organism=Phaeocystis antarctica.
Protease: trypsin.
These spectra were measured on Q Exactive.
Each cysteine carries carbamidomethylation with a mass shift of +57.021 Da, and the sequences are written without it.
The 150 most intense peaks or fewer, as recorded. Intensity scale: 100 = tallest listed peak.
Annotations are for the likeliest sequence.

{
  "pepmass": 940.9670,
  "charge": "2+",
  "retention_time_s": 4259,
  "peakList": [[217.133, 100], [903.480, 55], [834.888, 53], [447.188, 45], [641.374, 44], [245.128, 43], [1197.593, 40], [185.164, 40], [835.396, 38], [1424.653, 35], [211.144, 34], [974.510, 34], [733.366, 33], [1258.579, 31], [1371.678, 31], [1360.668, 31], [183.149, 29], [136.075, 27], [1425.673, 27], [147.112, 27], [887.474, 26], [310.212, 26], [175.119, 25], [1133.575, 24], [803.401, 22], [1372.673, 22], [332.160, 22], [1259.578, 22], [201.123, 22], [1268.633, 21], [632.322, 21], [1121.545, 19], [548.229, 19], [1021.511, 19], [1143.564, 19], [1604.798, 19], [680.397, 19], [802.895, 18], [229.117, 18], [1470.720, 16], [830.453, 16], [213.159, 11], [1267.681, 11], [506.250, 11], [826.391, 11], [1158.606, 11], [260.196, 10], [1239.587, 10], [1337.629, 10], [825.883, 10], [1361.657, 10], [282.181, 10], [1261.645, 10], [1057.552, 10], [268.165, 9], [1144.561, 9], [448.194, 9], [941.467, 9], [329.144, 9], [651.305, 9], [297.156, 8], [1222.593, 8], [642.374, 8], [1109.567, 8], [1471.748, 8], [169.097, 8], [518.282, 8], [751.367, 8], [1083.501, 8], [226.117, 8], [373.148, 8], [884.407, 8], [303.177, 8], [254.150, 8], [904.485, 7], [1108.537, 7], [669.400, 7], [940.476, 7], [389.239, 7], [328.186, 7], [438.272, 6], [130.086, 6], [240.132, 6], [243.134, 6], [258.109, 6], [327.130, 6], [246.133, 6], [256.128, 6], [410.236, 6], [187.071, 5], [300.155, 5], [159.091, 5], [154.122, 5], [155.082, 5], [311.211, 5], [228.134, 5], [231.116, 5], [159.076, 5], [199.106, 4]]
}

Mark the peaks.
y1 = 147.112, y2 = 260.196, y3 = 389.239, y4 = 518.282, y5 = 632.322, y6 = 733.366, y8 = 903.480, y9 = 974.510, y10 = 1121.545, y11 = 1222.593, y12 = 1337.629, y13 = 1424.653, y15^2 = 834.888, b2 = 213.159, b3 = 310.212, y1-NH3 = 130.086, y10-CH4SO = 1057.552, y15-CH4SO^2 = 802.895, y15-H2O^2 = 825.883, a2 = 185.164, int PFS = 332.160, int PFSD = 447.188, int PFSD iso1 = 448.194, y15-CH4SO^2 iso1 = 803.401, y15-H2O^2 iso1 = 826.391, y15^2 iso1 = 835.396, y8 iso1 = 904.485

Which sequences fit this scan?
VLPFSDTM(ox)AGLTNEELK
Match confidence: 0.99

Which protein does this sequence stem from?
Vesicle-fusing ATPase (PANT1444_LOCUS8166, A0A7S0EJ99), residues 203 to 219.